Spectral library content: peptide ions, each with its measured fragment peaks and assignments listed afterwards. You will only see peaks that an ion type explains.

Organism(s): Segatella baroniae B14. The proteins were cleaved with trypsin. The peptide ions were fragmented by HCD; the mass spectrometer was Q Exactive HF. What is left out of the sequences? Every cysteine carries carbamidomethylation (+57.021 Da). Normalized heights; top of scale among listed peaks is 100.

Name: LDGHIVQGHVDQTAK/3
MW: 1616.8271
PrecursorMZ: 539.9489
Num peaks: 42
129.102 100 y1-H2O
130.086 61 y1-NH3
147.113 72 y1
201.124 23 a2
218.150 27 y2
229.118 20 b2
301.151 22 QTA internal
308.172 32 GHI internal
310.114 62 DGH internal
319.198 17 y3
395.204 49 a4
399.710 23 y7(2+)
405.189 15 b4-H2O
423.199 84 b4
444.905 30 y12(3+)
447.256 28 y4
463.913 42 y13(3+)
479.249 25 b9(2+)
483.244 18 y9-H2O(2+)
483.737 25 y9-NH3(2+)
492.249 17 y9(2+)
502.255 48 y14(3+)
508.290 25 a5
533.945 14 precursor-H2O(3+)
536.282 43 b5
541.784 43 y10(2+)
562.284 69 y5
586.297 29 b11(2+)
598.326 45 y11(2+)
650.327 30 b12(2+)
661.352 85 y6
666.854 13 y12(2+)
691.843 15 b13-H2O(2+)
695.365 23 y13(2+)
752.879 26 y14(2+)
798.412 20 y7
820.430 20 b8
855.432 57 y8
966.470 25 y9-NH3
983.491 20 y9
1082.561 40 y10
1195.637 14 y11
Certainty: almost certain, 99%

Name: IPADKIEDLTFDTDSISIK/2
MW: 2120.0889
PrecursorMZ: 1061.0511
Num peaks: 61
147.112 13 y1
173.128 7 SI-CO internal
183.149 11 a2
201.123 5 SI internal
211.144 11 b2
244.129 8 DK internal
260.197 10 y2
264.170 7 b3-H2O
282.180 7 b3
284.124 26 PAD internal
347.228 42 y3
397.208 22 b4
412.219 47 PADK internal
460.312 7 y4
507.296 16 b5-H2O
525.303 70 b5
547.345 43 y5
610.392 12 a6
620.377 29 b6-H2O
638.388 45 b6
654.346 14 PADKIE internal
662.368 6 y6
763.419 39 y7
767.432 32 b7
778.875 5 b14-H2O(2+)
787.879 8 b14(2+)
822.392 15 b15-H2O(2+)
831.395 10 b15(2+)
854.465 5 a8
862.950 18 y15(2+)
878.449 23 y8
882.457 48 b8
920.465 20 y16(2+)
922.446 10 b17-H2O(2+)
931.459 6 b17(2+)
955.983 7 y17(2+)
977.532 5 b9-H2O
995.537 37 b9
996.006 12 y18-NH3(2+)
1004.509 60 y18(2+)
1025.512 37 y9
1052.046 37 precursor-H2O(2+)
1078.577 6 b10-H2O
1096.589 14 b10
1126.563 56 y10
1225.648 5 b11-H2O
1239.644 51 y11
1243.662 10 b11
1354.678 51 y12
1358.679 14 b12
1465.697 17 y13-H2O
1483.716 100 y13
1574.753 13 b14
1578.797 6 y14-H2O
1596.802 68 y14
1643.771 6 b15-H2O
1661.799 10 b15
1724.903 11 y15
1774.886 9 b16
1839.928 8 y16
1910.958 16 y17
Certainty: almost certain, 99%

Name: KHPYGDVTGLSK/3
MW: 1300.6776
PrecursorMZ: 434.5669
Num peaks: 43
110.072 30 imm(H)
129.102 100 y1-H2O
130.086 30 y1-NH3
136.076 60 imm(Y)
143.118 9 GL-CO internal
147.113 49 y1
159.077 9 TG internal
171.113 7 GL internal
173.055 5 GD internal
183.113 10 VT-H2O internal
201.123 19 VT internal
216.135 20 y2-H2O
233.129 29 PY-CO internal
234.145 64 y2
235.117 10 HP internal
240.135 6 VTG-H2O internal
248.153 6 b2-H2O
249.135 31 b2-NH3
253.153 6 y5(2+)
258.145 14 VTG internal
261.124 11 PY internal
266.161 29 b2
272.163 6 TGL internal
318.145 8 PYG internal
336.118 6 YGD internal
347.233 13 y3
349.666 16 b6(2+)
359.193 6 TGLS internal
404.251 67 y4
487.285 7 y5-H2O
505.299 96 y5
510.257 12 y10-NH3(2+)
518.770 4 y10(2+)
532.241 8 PYGDV internal
565.293 5 b5-H2O
566.275 7 b5-NH3
578.292 5 b11(2+)
604.370 16 y6
681.302 17 b6-NH3
698.326 37 b6
776.416 16 y8
797.394 10 b7
939.482 8 y9
Certainty: almost certain, 99%

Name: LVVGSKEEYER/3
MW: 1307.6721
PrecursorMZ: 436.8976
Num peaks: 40
101.108 5 imm(K)
102.056 4 imm(E)
127.051 4 GS-H2O internal
129.102 100 VG-CO internal
136.076 26 imm(Y)
145.061 3 GS internal
157.097 9 VG internal
158.092 6 y1-NH3
171.149 11 VV-CO internal
175.119 29 y1
185.165 86 a2
198.124 7 SK-H2O internal
199.144 2 VV internal
213.160 24 b2
216.134 13 SK internal
226.119 9 VGS-H2O internal
244.129 5 VGS internal
255.145 6 GSK-H2O internal
273.156 5 GSK internal
304.162 4 y2
372.227 15 VGSK internal
402.197 3 GSKE internal
418.693 5 y6-NH3(2+)
427.206 19 y6(2+)
461.718 5 y7-H2O(2+)
462.212 3 y7-NH3(2+)
467.225 15 y3
470.723 18 y7(2+)
490.227 10 y8-H2O(2+)
499.233 56 y8(2+)
539.762 9 y9-H2O(2+)
548.767 65 y9(2+)
578.252 3 y4-H2O
596.267 26 y4
598.306 7 y10(2+)
707.297 6 y5-H2O
725.310 58 y5
853.406 10 y6
940.439 9 y7
997.460 24 y8
Certainty: almost certain, 99%